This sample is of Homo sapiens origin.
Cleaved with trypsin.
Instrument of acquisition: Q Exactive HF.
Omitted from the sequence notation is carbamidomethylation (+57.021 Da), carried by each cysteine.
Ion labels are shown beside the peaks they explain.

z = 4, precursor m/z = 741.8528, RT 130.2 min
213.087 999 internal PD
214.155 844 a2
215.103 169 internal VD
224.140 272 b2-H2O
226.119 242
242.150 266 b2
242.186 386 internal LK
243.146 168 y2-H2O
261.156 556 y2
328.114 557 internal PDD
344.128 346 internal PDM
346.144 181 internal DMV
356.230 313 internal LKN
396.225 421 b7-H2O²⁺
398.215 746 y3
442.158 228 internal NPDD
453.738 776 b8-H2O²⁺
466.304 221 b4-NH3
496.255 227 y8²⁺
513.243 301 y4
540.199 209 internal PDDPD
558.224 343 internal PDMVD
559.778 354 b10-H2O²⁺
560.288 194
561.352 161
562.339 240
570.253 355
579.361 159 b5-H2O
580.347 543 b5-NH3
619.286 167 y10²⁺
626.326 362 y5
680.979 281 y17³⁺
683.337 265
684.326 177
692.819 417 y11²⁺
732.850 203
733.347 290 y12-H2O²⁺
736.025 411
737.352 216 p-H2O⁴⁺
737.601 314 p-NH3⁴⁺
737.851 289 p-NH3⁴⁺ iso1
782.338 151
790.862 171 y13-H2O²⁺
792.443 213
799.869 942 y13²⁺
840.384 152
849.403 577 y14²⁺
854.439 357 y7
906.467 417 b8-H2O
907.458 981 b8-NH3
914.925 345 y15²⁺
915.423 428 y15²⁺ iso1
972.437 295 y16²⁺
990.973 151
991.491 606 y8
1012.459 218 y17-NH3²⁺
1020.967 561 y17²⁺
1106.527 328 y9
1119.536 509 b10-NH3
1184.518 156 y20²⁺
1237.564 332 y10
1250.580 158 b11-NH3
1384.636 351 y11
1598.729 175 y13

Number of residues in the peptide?
25 residues long.

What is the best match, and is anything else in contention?
QILKNPDDPDMVDVFMDHLDIDHNK [0.99]

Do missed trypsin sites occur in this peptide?
Count: 1. Location: after K4.

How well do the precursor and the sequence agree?
The error is +0.9 ppm relative to the theoretical m/z of 741.8521.

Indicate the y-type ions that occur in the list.
y2, y3, y4, y5, y7, y8, y9, y10, y11, y13, y14, y15, y16, y17 and y20.